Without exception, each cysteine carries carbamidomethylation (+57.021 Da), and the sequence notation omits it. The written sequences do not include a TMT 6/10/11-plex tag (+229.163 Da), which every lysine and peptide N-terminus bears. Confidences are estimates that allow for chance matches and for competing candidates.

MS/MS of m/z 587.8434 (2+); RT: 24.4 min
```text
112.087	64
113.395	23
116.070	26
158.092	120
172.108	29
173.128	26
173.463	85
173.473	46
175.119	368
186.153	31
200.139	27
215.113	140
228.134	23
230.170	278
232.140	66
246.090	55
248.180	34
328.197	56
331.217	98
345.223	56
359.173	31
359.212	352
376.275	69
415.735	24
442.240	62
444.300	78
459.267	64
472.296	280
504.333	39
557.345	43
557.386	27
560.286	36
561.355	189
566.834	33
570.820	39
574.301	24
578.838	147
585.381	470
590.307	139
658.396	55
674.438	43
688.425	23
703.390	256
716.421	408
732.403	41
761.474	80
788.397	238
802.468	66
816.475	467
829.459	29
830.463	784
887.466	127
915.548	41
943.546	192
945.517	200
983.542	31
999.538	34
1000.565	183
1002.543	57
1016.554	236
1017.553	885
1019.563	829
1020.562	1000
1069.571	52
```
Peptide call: EILMNIGR (secure, 99%)
Modified residues: only the fixed ones; Calculated mass: 1173.6743 Da; Error: -1.7 ppm; Share of listed intensity explained: 54%; Backbone bonds with an ion: 7 of 7; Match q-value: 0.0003; Neutral mass: 1173.672 Da; Order not fixed by the main ion series: none
Ions assigned: 112.087 [imm. R-NH3] | 158.092 [y1-NH3] | 175.119 [y1] | 200.139 [int NI-CO] | 215.113 [y2-NH3] | 228.134 [int NI] | 230.170 [cleaved tag] | 232.140 [y2] | 246.090 [int MN] | 328.197 [y3-NH3] | 331.217 [a1] | 345.223 [y3] | 359.173 [int LMN] | 359.212 [b1] | 442.240 [y4-NH3] | 444.300 [a2] | 459.267 [y4] | 472.296 [b2] | 557.386 [a3] | 578.838 [precursor-H2O^2+] | 585.381 [b3] | 590.307 [y5] | 688.425 [a4] | 703.390 [y6] | 716.421 [b4] | 802.468 [a5] | 816.475 [y7] | 830.463 [b5] | 915.548 [a6] | 943.546 [b6] | 983.542 [b7-NH3] | 1000.565 [b7]
Another precursor seems to contribute: QDSIDVISIGQK, charge 3, m/z 587.68; its peaks: 376.275 [y1] | 504.333 [y2] | 560.286 [b3] | 561.355 [y3] | 674.438 [y4] | 761.474 [y5] | 788.397 [b5] | 887.466 [b6]

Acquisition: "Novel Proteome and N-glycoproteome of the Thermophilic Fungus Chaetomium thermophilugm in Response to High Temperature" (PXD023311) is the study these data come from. The sample analysed here came from Thermochaetoides thermophila. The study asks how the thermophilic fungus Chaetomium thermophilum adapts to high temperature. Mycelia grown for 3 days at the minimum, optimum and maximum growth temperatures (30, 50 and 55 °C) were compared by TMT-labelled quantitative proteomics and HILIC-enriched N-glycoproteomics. Sample conditions: strain: CGMCC 3.17990; material: mycelium; medium: CCM medium; time: 3 days growth; temperature: 30, 50 and 55 °C mixed in one TMT set; fraction: 1. Enzymatic digestion was performed using trypsin. Setup: Q Exactive Plus, HCD.